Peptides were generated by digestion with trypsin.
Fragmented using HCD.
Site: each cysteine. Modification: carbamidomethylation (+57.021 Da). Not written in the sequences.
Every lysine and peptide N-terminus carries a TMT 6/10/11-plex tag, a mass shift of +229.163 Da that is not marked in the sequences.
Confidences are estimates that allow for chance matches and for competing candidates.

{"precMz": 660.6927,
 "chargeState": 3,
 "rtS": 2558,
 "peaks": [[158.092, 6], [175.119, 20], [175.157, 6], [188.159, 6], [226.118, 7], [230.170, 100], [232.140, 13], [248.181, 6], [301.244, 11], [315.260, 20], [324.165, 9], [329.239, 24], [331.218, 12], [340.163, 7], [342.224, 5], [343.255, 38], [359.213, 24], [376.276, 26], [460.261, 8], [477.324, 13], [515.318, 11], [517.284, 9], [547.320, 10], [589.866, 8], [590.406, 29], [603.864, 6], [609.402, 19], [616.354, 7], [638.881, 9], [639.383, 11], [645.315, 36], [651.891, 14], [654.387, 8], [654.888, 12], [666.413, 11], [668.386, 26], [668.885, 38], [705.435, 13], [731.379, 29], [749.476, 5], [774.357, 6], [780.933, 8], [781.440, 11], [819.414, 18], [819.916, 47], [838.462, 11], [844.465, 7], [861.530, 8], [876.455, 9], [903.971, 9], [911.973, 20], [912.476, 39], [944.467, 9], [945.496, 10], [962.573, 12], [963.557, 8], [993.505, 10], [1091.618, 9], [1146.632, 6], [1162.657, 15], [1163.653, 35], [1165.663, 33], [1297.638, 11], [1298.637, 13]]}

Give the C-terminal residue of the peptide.
Arginine [R].

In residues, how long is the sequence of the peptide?
16 residues in total.

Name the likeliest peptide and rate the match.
{"LPSRPGAQGIEPQNMR": "99%"}

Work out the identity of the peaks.
158.092 (y1-NH3) | 175.119 (y1) | 226.118 (int(PGA)) | 230.170 (tag ion) | 315.260 (a1) | 340.163 (int(PQN)) | 342.224 (b4(2+)) | 343.255 (b1) | 547.320 (b9(2+)) | 603.864 (b10(2+)) | 645.315 (y5) | 666.413 (b4-NH3) | 668.386 (b11(2+)) | 668.885 (b11(2+) M+1) | 774.357 (y6) | 780.933 (b13(2+)) | 781.440 (b13(2+) M+1) | 819.414 (y15(2+)) | 944.467 (y8) | 1297.638 (y12) | 1298.637 (y12 M+1)
Likely also present: ETGVDLTK (2+, m/z 660.89): 376.276 (y1) | 460.261 (b2) | 477.324 (y2) | 517.284 (b3) | 590.406 (y3) | 616.354 (b4) | 705.435 (y4) | 731.379 (b5) | 844.465 (b6) | 861.530 (y6) | 962.573 (y7)